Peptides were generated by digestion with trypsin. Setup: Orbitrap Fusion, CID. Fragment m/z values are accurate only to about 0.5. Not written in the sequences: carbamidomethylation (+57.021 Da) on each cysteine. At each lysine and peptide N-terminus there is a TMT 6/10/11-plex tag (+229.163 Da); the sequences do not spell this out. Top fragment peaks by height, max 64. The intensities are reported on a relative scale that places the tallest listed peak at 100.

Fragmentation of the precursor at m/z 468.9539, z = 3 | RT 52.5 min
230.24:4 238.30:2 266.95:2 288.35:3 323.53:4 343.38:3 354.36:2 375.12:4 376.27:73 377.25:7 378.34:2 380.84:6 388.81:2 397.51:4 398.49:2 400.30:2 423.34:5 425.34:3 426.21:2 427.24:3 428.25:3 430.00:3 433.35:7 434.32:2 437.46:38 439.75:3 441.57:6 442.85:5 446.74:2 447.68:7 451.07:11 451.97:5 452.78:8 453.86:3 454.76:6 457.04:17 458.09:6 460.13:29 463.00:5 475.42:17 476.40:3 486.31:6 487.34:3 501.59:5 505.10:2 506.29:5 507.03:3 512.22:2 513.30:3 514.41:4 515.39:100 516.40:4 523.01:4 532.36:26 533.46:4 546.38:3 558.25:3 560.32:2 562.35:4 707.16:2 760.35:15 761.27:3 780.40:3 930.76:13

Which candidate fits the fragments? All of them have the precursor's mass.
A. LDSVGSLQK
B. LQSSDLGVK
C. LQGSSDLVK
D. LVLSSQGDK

Chosen: B (LQSSDLGVK). Count the b and y ions that match: 5 for A, 11 for B, 6 for C and 3 for D.

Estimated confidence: high, 99%
Peak annotations:
- 343.38: b1
- 376.27: y1
- 377.25: y1 M+1
- 437.46: b6++
- 457.04: b7-H2O++
- 475.42: y2
- 476.40: y2 M+1
- 515.39: b8++
- 532.36: y3
- 533.46: y3 M+1
- 558.25: b3
- 760.35: b5 or y5
- 930.76: b7